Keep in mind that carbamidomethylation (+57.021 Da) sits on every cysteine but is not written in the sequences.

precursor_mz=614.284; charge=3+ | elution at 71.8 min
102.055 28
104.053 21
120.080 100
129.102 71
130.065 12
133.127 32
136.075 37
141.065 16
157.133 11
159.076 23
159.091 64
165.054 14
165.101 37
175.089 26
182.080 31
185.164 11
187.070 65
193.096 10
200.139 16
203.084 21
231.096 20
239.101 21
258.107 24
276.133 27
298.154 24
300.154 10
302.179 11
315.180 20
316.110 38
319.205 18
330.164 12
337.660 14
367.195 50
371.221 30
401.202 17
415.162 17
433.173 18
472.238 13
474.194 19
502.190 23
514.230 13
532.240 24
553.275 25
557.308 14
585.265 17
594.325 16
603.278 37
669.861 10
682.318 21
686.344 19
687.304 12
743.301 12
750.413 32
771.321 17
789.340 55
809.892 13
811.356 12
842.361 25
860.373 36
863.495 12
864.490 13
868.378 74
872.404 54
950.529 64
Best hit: MATEVAADALGEEWKGY - near certain
Formula: C81H121N19O28S; Theoretical neutral mass: 1839.8349 Da; Backbone bonds with an ion: 13 of 16; Source protein: Small ribosomal subunit protein eS6 (RPS6, P62753); Location: 32-48; Protein's organism: Homo sapiens; Measured neutral mass: 1839.830 Da; Stretches of unproven order: M1-A2, T3-E4, A7-D8
Fragment matches:
y_1: 182.08
y_2: 239.10
y_3: 367.20
y_4: 553.28
y_5: 682.32
y_6: 811.36
y_7: 868.38
b_2: 203.08
b_4: 433.17
b_5: 532.24
b_6: 603.28
b_8: 789.34
b_9: 860.37
b_4-H2O: 415.16
b_5-H2O: 514.23
b_6-H2O: 585.27
b_9-H2O: 842.36
a_2: 175.09
a_3: 276.13
AD-CO internal: 159.08
AD internal: 187.07
TE internal: 231.10
AAD internal: 258.11
EVA internal: 300.15
WK internal: 315.18
GEE internal: 316.11
TEV internal: 330.16
ATEV internal: 401.20
GEEW internal: 502.19
imm. E: 102.06
imm. M: 104.05
imm. Y: 136.08
imm. W: 159.09

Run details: Taxonomy: Homo sapiens. Conditions of this sample: extract: whole proteome; method: triplex SILAC (light/medium/heavy), basic reversed-phase fractionation, Q Exactive; silac mix: light lenalidomide 1 uM, medium lenalidomide 10 uM, heavy DMSO; fraction: 21. Fragmented by HCD.